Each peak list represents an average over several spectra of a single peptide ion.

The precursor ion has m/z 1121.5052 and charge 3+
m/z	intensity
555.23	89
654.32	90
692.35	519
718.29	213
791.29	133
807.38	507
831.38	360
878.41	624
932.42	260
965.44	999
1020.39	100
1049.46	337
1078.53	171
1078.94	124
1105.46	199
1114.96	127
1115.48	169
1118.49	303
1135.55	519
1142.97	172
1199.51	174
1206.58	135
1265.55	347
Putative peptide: SGEPPSYLTGEFPGDYGWDTAGLSADPETFAK (0.90)
Elemental formula: C152H212N34O53; Monoisotopic mass: 3361.4939 Da; Backbone bonds with an ion: 14 of 31
Interpreted peaks: b6 555.23; y13^2 654.32; y6 692.35; b7 718.29; y7 807.38; b8 831.38; y8 878.41; b9 932.42; y9 965.44; y20^2 1049.46; y10 1078.53; precursor-18^3 1115.48; b11 1118.49; y11 1135.55; y12 1206.58; b12 1265.55

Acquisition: Sampled organism(s): Zea mays. Dissociation method: CID.